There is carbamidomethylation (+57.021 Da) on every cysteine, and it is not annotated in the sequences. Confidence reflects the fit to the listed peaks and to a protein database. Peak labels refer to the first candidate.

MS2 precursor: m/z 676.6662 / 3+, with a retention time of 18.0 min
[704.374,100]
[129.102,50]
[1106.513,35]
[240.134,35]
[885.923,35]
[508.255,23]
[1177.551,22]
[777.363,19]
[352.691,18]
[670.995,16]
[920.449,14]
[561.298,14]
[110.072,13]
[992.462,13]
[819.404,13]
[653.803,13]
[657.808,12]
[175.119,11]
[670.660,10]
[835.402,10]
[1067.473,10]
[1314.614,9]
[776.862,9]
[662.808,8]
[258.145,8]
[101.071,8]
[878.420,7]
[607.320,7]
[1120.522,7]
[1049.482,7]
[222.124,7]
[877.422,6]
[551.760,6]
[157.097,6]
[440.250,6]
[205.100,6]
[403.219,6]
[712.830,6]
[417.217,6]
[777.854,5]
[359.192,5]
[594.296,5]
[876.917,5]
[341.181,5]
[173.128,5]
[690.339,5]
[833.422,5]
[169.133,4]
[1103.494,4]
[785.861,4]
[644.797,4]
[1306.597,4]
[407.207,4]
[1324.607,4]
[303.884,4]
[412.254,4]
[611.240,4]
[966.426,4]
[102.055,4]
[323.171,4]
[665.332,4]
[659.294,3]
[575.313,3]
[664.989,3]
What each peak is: 101.071 -> imm(Q) | 102.055 -> a1+ | 110.072 -> imm(H) | 175.119 -> y1+ | 240.134 -> b2-H2O+ | 258.145 -> b2+ | 341.181 -> b3-H2O+ | 352.691 -> y6++ | 359.192 -> b3+ | 407.207 -> y3+ | 417.217 -> b7-H2O++ | 440.250 -> b4-H2O+ | 508.255 -> y4+ | 607.320 -> y5+ | 653.803 -> b12-H2O++ | 657.808 -> y12++ | 662.808 -> b12++ | 670.660 -> precursor-H2O+++ | 670.995 -> precursor-NH3+++ | 704.374 -> y6+ | 712.830 -> y13-H2O++ | 776.862 -> y14-H2O++ | 785.861 -> y14++ | 819.404 -> y7+ | 833.422 -> b7-H2O+ | 835.402 -> y15++ | 876.917 -> y16-H2O++ | 877.422 -> y16-H2O++ iso1 | 885.923 -> y16++ | 920.449 -> y8+ | 1049.482 -> y9+ | 1106.513 -> y10+ | 1177.551 -> y11+ | 1306.597 -> b12-H2O+ | 1314.614 -> y12+ | 1324.607 -> b12+
Matches: {"EKTVQQHAGETDPVTTMR": "99%"}
Modifications: none
Elemental formula: C83H138N26O31S
Calculated mass: 2026.9742 Da
Mass error: +1.3 ppm
Backbone bonds with an ion: 14 of 17
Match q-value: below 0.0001
Organism: Homo sapiens
Residues the ladder does not order: E1-K2, T16-M17

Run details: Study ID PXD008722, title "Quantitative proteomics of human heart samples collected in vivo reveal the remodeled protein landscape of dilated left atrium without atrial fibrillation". Material from Homo sapiens was analysed. Sample conditions: material: right atrium biopsy; clinical group: mitral valve regurgitation; fraction: 5. The protein sample was treated with trypsin for digestion. The instrument was Q Exactive, and the fragmentation method was HCD.